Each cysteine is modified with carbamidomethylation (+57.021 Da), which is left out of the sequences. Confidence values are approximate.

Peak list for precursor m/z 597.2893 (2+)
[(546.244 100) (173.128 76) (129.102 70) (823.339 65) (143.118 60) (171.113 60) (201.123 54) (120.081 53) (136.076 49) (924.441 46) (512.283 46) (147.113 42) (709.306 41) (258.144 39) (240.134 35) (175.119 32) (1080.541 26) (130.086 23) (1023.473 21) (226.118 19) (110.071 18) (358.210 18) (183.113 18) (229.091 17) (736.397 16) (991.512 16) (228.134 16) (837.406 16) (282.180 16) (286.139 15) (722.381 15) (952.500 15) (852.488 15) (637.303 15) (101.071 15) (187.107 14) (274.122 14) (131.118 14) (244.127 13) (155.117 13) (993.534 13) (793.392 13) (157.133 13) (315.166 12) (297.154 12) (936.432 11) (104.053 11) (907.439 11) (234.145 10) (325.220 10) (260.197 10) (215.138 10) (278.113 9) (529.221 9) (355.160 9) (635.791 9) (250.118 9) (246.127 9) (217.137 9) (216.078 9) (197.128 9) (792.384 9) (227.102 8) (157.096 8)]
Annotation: y1 +R = 175.119; y4 +PNC = 546.244; y5 +Y = 709.306; y5^2+ = 355.160; y6 +N = 823.339; y7 +I = 936.432; y8 +S = 1023.473; b2 +GL = 171.113; b3 +S = 258.144; y4-NH3 = 529.221; b3-H2O = 240.134; a2 = 143.118; int SIN-H2O = 297.154; int SIN = 315.166; imm(Y) = 136.076
Best candidate: GLSINYPNCR
Confidence: 99%
Modifications: only the fixed ones | Matched intensity: 37% | Bond coverage: 6 of 9 | Termini: one end was not made by the enzyme | Order not fixed by the main ion series: G1-L2, P7-C9

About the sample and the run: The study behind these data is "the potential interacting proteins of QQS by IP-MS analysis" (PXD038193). The sample was sourced from Arabidopsis thaliana. The sample: material: anthers; time: flower stage 12-15; genotype: QQS overexpression (35S:QQS-GFP); extract: anti-GFP immunoprecipitation. Digestion: trypsin. The instrument in this experiment was LTQ; ions were fragmented by HCD.